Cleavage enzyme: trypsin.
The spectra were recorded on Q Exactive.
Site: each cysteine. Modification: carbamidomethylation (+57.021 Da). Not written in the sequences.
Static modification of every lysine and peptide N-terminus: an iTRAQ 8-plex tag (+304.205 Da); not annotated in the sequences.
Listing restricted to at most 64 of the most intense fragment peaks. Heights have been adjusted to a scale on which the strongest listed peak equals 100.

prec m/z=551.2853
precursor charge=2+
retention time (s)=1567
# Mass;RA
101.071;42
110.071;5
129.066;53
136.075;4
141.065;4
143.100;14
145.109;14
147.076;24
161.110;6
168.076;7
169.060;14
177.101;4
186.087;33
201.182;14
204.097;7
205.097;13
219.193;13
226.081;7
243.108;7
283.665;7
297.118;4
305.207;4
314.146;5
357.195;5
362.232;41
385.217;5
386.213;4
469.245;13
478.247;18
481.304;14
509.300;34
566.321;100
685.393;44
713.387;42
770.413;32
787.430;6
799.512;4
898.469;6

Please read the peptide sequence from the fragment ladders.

From precursor m/z 551.2853 and charge 2+, the neutral mass comes to 1100.556 Da.

b ions read from the N-terminal end; the starting point is a proton (1.007):
b1 362.232: +361.225 = G with the terminal +304.21
b2 509.300: +147.068 = F
b3 566.321: +57.021 = G
b4 713.387: +147.066 = F
b5 770.413: +57.026 = G
b6 898.469: +128.056 = Q
How far from the last b ion to MH+ minus water? 185.08 = a gap (could be A + N, or G + Q, in either order)

These steps get as far as GFGFGQ[185.08], leaving the gaps open.

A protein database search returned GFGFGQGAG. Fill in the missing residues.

- GAG: calculated 185.080, observed 185.08
Whole peptide: calculated 1100.556 Da, measured 1100.556.

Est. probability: 0.99
Annotation: y2 at 147.076 | y3 at 204.097 | b1 at 362.232 | b2 at 509.300 | b3 at 566.321 | b4 at 713.387 | b5 at 770.413 | b6 at 898.469 | y2-H2O at 129.066 | y3-H2O at 186.087 | y4-H2O at 314.146 | a2 at 481.304 | a4 at 685.393 | int. FG-CO at 177.101 | int. FG at 205.097 | int. GQG at 243.108 | Q immonium at 101.071